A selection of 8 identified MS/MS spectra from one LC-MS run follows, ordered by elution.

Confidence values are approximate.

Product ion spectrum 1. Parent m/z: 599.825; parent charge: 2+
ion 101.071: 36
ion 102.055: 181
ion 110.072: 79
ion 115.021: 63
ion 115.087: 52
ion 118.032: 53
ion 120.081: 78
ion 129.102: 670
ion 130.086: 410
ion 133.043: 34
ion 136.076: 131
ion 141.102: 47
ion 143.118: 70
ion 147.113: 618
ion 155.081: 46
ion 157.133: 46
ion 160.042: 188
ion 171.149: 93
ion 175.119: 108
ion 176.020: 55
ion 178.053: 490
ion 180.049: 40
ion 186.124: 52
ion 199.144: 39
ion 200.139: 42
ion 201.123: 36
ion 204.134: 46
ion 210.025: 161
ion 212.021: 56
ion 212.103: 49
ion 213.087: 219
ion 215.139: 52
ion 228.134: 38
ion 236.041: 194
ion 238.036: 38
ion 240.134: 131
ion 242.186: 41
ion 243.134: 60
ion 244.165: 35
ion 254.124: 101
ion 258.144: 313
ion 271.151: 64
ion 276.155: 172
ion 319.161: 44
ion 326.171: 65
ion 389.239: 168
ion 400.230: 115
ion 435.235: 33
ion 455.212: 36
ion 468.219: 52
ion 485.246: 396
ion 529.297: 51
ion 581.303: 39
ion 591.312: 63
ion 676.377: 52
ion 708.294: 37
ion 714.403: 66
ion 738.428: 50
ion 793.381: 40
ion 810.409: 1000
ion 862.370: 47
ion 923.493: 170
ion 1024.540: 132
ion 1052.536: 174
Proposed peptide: NRVDLPDLEK - secure
Mods: none
Elemental formula: C51H87N15O18
Monoisotopic mass: 1197.6354 Da
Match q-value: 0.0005
Order not fixed by the main ion series: N1-R2, V3-D4, L5-D7
Peaks accounted for: E immonium = 102.055; y1-H2O = 129.102; y1-NH3 = 130.086; y1 = 147.113; internal-PD = 213.087; internal-LE-CO = 215.139; internal-LE = 243.134; b2-NH3 = 254.124; y2-H2O = 258.144; b2 = 271.151; y2 = 276.155; internal-DLP = 326.171; y3 = 389.239; internal-PDLE = 455.212; b4-NH3 = 468.219; b4 = 485.246; b5-NH3 = 581.303; p-NH3++ = 591.312; y6 = 714.403; b7-NH3 = 793.381; b7 = 810.409; b8 = 923.493; a9 = 1024.540; b9 = 1052.536

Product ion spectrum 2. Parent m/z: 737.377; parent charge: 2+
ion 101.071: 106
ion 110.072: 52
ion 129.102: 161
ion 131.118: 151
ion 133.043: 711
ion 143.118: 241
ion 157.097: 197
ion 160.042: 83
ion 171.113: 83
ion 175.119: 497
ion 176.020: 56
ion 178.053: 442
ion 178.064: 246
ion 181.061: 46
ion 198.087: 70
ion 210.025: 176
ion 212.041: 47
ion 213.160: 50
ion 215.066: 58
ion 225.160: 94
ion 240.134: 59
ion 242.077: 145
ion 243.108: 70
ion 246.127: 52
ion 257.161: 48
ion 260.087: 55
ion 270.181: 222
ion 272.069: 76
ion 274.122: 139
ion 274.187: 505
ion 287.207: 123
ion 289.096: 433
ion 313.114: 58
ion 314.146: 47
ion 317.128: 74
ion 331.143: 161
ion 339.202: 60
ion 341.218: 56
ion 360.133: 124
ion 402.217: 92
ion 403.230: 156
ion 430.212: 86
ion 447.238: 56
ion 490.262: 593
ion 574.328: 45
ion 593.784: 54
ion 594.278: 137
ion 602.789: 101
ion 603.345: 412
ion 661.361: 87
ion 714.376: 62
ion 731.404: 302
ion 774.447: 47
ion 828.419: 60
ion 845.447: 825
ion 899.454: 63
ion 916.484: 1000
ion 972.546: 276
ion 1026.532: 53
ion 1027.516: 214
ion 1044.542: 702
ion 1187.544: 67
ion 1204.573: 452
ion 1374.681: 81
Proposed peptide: VGLC[+57.0215]QANQLSEVR - secure
Mods: carbamidomethylation on C4
Elemental formula: C60H104N20O21S
Monoisotopic mass: 1472.7406 Da
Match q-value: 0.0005
Organism: Macrostomum lignano
Order not fixed by the main ion series: none
Peaks accounted for: Q immonium = 101.071; a2 = 129.102; C(cam) immonium = 133.043; internal-GL-CO = 143.118; b2 = 157.097; internal-GL = 171.113; y1 = 175.119; internal-NQ = 243.108; internal-LC[+57.0215]-CO = 246.127; y2-NH3 = 257.161; b3 = 270.181; internal-LC[+57.0215] = 274.122; y2 = 274.187; internal-C[+57.0215]Q = 289.096; internal-QAN = 314.146; internal-GLC[+57.0215] = 331.143; internal-C[+57.0215]QA = 360.133; a4 = 402.217; y3 = 403.230; b4 = 430.212; y4 = 490.262; y10-H2O++ = 593.784; y10-NH3++ = 594.278; y10++ = 602.789; y5 = 603.345; y6-NH3 = 714.376; y6 = 731.404; y7-NH3 = 828.419; y7 = 845.447; y8-NH3 = 899.454; y8 = 916.484; y9-H2O = 1026.532; y9-NH3 = 1027.516; y9 = 1044.542; y10-NH3 = 1187.544; y10 = 1204.573; y12 = 1374.681

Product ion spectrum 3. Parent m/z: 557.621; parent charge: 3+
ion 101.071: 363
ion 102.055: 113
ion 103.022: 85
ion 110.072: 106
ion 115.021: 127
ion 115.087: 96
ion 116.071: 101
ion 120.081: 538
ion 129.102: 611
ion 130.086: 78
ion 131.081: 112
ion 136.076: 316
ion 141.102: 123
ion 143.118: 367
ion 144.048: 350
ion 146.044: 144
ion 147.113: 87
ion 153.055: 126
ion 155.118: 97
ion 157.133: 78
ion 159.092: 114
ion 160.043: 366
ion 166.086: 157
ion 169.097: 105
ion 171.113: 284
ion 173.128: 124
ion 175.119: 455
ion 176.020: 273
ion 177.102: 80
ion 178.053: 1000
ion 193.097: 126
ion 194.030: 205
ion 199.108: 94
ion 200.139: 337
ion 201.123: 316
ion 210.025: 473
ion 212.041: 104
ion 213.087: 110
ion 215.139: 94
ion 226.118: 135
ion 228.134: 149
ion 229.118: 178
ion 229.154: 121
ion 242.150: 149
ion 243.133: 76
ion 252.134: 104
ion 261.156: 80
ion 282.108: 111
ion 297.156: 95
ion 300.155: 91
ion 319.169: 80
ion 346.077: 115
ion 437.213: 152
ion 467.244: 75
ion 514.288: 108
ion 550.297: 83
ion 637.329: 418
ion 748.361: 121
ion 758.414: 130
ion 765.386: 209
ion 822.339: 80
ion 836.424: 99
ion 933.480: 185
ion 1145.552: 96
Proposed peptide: TPQAKPDPAQSLFDR - secure
Mods: none
Elemental formula: C73H115N21O24
Monoisotopic mass: 1669.8424 Da
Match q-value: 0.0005
Organism: Macrostomum lignano
Order not fixed by the main ion series: T1-P2, Q3-K5, P6-D7, F13-D14
Peaks accounted for: Q immonium = 101.071; F immonium = 120.081; a2 = 171.113; y1 = 175.119; b2 = 199.108; internal-PQA = 297.156; y5++ = 319.169; y3 = 437.213; y8++ = 467.244; y4 = 550.297; y5 = 637.329; y6-NH3 = 748.361; y6 = 765.386; y7 = 836.424; y8 = 933.480; y10 = 1145.552

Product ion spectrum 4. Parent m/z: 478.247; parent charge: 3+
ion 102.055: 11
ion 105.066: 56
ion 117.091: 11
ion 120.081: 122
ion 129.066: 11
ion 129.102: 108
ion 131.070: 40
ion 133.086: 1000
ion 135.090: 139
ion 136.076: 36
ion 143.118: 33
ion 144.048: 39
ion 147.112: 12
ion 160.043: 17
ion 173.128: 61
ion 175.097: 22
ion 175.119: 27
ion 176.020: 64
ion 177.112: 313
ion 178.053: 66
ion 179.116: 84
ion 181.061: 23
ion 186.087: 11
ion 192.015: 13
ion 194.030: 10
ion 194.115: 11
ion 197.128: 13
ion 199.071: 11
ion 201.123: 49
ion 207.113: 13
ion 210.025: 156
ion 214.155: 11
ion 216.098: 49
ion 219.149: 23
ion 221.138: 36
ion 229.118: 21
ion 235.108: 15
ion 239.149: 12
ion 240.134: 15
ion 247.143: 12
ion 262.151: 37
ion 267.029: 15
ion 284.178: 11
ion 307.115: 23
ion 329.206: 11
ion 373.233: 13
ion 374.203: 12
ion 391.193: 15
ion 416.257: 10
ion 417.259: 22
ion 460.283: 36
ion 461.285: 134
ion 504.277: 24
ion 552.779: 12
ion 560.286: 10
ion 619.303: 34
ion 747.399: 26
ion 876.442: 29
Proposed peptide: SQLDIEKDIESR - probable
Mods: none
Elemental formula: C59H101N17O24
Monoisotopic mass: 1431.7205 Da
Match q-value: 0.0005
Order not fixed by the main ion series: S1-Q2, D4-I5
Peaks accounted for: E immonium = 102.055; y1 = 175.119; b2-NH3 = 199.071; b2 = 216.098; y2 = 262.151; y6++ = 374.203; y3 = 391.193; y4 = 504.277; y9++ = 552.779; y5 = 619.303; y6 = 747.399; y7 = 876.442

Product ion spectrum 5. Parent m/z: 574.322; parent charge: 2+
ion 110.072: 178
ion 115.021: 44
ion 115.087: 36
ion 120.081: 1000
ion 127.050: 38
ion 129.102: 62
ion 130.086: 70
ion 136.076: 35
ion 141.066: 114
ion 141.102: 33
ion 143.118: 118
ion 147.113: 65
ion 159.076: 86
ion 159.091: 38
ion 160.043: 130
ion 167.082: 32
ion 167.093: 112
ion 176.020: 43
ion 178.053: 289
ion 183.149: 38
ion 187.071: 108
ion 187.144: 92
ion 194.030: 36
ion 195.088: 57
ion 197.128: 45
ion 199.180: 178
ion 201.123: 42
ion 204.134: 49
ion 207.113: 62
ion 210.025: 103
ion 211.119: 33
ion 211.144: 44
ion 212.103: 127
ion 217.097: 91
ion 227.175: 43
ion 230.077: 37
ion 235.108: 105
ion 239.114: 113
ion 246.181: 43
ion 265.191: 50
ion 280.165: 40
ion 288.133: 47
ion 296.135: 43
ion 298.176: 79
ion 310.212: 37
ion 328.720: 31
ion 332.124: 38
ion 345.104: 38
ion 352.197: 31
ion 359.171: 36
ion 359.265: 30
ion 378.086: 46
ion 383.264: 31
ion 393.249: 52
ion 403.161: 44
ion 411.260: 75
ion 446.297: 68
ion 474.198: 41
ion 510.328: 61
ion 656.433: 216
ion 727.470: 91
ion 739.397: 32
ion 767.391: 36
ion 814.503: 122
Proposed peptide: ADFSAPLSLVK - secure
Mods: none
Elemental formula: C53H86N12O16
Monoisotopic mass: 1146.6285 Da
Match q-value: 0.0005
Organism: Macrostomum lignano
Order not fixed by the main ion series: A1-D2, P6-L7
Peaks accounted for: F immonium = 120.081; y1-H2O = 129.102; y1-NH3 = 130.086; y1 = 147.113; a2 = 159.076; b2 = 187.071; y2 = 246.181; internal-PLS-H2O = 280.165; internal-PLS = 298.176; y6++ = 328.720; y3 = 359.265; b4-H2O = 403.161; internal-PLSL = 411.260; y4 = 446.297; b5-H2O = 474.198; internal-PLSLV = 510.328; y6 = 656.433; y7 = 727.470; y8 = 814.503

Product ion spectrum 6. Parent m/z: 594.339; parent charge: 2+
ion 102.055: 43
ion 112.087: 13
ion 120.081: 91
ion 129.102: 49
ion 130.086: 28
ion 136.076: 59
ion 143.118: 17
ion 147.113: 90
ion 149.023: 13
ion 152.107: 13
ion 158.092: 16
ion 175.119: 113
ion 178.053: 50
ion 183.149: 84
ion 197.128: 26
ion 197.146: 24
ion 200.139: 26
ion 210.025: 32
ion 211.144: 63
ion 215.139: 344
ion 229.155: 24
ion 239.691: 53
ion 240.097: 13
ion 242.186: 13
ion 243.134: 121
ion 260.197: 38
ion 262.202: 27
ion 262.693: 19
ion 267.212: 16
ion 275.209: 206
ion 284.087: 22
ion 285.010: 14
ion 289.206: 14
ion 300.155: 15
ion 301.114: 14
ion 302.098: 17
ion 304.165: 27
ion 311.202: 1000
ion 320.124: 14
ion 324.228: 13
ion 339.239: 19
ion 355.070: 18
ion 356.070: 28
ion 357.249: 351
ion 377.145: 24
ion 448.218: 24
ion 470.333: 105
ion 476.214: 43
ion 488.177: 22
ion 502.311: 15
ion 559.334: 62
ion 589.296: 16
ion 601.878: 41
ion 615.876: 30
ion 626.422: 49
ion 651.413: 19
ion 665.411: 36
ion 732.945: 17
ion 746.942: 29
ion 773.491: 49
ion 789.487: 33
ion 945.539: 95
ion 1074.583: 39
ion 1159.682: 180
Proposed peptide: LEGDFGVLPLK - secure
Mods: none
Elemental formula: C56H90N12O16
Monoisotopic mass: 1186.6598 Da
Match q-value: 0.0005
Order not fixed by the main ion series: G6-V7
Peaks accounted for: E immonium = 102.055; F immonium = 120.081; y1-H2O = 129.102; y1-NH3 = 130.086; y1 = 147.113; a2 = 215.139; y2-H2O = 242.186; b2 = 243.134; y2 = 260.197; internal-EGD-H2O = 284.087; b3 = 300.155; internal-EGD = 302.098; internal-FGV = 304.165; internal-GDF = 320.124; internal-LPL = 324.228; y3-H2O = 339.239; y3 = 357.249; internal-GDFG = 377.145; y4 = 470.333; y6 = 626.422; y7 = 773.491; y9 = 945.539; y10 = 1074.583

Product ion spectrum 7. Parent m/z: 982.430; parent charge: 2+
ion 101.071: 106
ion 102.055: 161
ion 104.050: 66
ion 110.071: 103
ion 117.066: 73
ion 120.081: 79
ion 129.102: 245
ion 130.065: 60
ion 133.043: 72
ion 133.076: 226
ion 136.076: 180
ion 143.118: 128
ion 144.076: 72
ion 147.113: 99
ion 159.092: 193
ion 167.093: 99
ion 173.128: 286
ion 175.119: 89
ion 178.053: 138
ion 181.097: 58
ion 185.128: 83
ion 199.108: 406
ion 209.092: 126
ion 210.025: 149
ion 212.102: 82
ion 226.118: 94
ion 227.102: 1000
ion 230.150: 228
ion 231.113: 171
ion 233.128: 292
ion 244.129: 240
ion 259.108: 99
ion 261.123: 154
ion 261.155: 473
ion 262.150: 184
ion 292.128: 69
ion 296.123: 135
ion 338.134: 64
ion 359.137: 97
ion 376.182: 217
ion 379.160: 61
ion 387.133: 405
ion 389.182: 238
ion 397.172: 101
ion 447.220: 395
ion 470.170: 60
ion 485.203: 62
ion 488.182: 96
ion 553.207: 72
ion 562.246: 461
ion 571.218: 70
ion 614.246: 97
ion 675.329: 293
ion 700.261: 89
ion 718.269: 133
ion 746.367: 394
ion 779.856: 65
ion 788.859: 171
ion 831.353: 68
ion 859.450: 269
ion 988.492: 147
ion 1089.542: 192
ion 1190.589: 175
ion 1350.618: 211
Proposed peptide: [-17.0265]-QFEPEC[+57.0215]TTELALDADNK - secure
Mods: cyclisation to pyroglutamate on the N-terminus and carbamidomethylation on C6
Elemental formula: C83H126N20O33S
Monoisotopic mass: 1962.8517 Da
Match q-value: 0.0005
Order not fixed by the main ion series: Q1-F2
Peaks accounted for: Q immonium = 101.071; E immonium = 102.055; F immonium = 120.081; y1-H2O = 129.102; C(cam) immonium = 133.043; y1 = 147.113; a2 = 231.113; y2-NH3 = 244.129; b2 = 259.108; y2 = 261.155; y3 = 376.182; internal-PEC[+57.0215] = 387.133; y4 = 447.220; b4 = 485.203; internal-PEC[+57.0215]T = 488.182; y5 = 562.246; b5 = 614.246; y6 = 675.329; internal-PEC[+57.0215]TTE = 718.269; y7 = 746.367; y14-H2O++ = 779.856; y14++ = 788.859; y8 = 859.450; y9 = 988.492; y10 = 1089.542; y11 = 1190.589; y12 = 1350.618

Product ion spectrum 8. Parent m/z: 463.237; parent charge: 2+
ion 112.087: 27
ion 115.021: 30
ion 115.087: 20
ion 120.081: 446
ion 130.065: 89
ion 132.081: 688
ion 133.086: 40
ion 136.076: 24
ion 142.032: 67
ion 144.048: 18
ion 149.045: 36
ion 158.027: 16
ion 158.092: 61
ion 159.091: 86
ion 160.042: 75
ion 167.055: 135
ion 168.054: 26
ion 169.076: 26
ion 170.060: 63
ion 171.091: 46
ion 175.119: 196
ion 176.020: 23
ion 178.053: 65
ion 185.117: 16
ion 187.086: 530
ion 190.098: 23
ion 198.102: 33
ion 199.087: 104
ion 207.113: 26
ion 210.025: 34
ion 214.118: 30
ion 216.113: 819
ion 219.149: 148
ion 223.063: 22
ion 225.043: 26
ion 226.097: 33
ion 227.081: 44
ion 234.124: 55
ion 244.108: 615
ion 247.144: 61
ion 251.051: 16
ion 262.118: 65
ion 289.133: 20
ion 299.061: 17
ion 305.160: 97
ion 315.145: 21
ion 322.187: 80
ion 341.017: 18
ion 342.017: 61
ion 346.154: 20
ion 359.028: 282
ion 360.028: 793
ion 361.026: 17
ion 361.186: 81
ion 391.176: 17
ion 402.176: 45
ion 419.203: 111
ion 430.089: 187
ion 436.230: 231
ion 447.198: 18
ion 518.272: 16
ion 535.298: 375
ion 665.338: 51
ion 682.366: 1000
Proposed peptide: GWFVNFR - secure
Mods: none
Elemental formula: C46H60N12O9
Monoisotopic mass: 924.4606 Da
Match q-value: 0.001
Order not fixed by the main ion series: G1-W2
Peaks accounted for: R-NH3 immonium = 112.087; F immonium = 120.081; y1-NH3 = 158.092; W immonium = 159.091; y1 = 175.119; internal-VN = 214.118; a2 = 216.113; internal-FV-CO = 219.149; b2-H2O = 226.097; internal-NF-CO = 234.124; b2 = 244.108; internal-FV = 247.144; internal-NF = 262.118; y2-NH3 = 305.160; y2 = 322.187; internal-FVN = 361.186; b3 = 391.176; y3-NH3 = 419.203; y3 = 436.230; y4-NH3 = 518.272; y4 = 535.298; y5-NH3 = 665.338; y5 = 682.366

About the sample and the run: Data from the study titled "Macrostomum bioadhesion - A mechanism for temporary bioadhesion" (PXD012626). Derived from Macrostomum lignano. Sample details: strain: DV1; material: adhesive footprints. Digested with trypsin. Which instrument and fragmentation? Q Exactive and HCD.